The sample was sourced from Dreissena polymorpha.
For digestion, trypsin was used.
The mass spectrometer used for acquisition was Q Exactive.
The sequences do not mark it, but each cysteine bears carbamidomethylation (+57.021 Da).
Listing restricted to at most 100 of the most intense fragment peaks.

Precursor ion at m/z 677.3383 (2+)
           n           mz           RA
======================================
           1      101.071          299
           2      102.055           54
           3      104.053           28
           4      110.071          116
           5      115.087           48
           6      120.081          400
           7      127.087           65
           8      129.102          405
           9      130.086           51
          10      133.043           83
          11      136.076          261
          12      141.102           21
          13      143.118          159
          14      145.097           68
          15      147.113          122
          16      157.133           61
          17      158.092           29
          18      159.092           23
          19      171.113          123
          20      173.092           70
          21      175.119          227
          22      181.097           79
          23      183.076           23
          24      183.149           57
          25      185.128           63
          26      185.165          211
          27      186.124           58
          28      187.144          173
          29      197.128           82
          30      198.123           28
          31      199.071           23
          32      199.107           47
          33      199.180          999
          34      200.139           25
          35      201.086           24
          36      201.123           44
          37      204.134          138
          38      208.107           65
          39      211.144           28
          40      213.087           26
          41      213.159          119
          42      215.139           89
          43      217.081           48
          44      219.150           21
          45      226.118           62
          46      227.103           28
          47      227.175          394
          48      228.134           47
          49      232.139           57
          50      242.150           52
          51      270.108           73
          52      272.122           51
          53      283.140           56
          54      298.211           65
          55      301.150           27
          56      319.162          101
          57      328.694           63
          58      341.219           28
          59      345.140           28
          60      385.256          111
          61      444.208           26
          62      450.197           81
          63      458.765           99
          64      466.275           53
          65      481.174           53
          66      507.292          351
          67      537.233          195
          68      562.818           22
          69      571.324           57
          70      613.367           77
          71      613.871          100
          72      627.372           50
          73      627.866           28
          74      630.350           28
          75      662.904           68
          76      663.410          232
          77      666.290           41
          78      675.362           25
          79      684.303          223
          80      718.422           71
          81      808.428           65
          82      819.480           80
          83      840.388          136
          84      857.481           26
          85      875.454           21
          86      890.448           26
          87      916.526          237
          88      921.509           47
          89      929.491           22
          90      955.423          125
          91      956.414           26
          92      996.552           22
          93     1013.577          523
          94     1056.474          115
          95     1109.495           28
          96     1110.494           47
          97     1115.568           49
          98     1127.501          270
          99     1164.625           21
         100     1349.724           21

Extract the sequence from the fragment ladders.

Charge 2+ and m/z 677.3383 put the neutral mass of the precursor at 1352.662 Da.

y series from the C-terminal end, starting value H2O + H+ (19.018):
y1 147.113: +128.095 = K
y2 204.134: +57.021 = G
y3 319.162: +115.028 = D
y4 450.197: +131.035 = M
y5 537.233: +87.036 = S
y6 684.303: +147.070 = F
y? 840.388: +156.085 = a gap consistent with R, or G + V
y? 955.423: +115.035 = D
y? 1056.474: +101.051 = T
y? 1127.501: +71.027 = A
The gap from the last y ion to the whole peptide (MH+) is 226.17, which corresponds to maybe L/I + L/I

From the N-terminus, the b series, with one proton (1.007) as its origin:
b2 227.175: +226.168 = maybe L/I + L/I
b3 298.211: +71.036 = A

Putting the steps together: [226.168]ATD[156.085]FSMDGK. This is not a full sequence.

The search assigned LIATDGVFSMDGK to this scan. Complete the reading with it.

226.168 Da is LI, whose residues add up to 226.168.
156.085 Da is GV, whose residues add up to 156.090.
The peptide's calculated mass is 1352.665 Da.

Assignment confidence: confident, 99%
Labelled peaks: M immonium at 104.053; F immonium at 120.081; y1-H2O at 129.102; y1-NH3 at 130.086; y1 at 147.113; y2-H2O at 186.124; a2 at 199.180; y2 at 204.134; b2 at 227.175; internal DGV at 272.122; b3 at 298.211; y3-H2O at 301.150; y3 at 319.162; internal ATDG at 345.140; y4 at 450.197; internal FSMD at 481.174; y5 at 537.233; y6-H2O at 666.290; y6 at 684.303; y8 at 840.388; y9 at 955.423; y10 at 1056.474; y11-H2O at 1109.495; y11-NH3 at 1110.494; y11 at 1127.501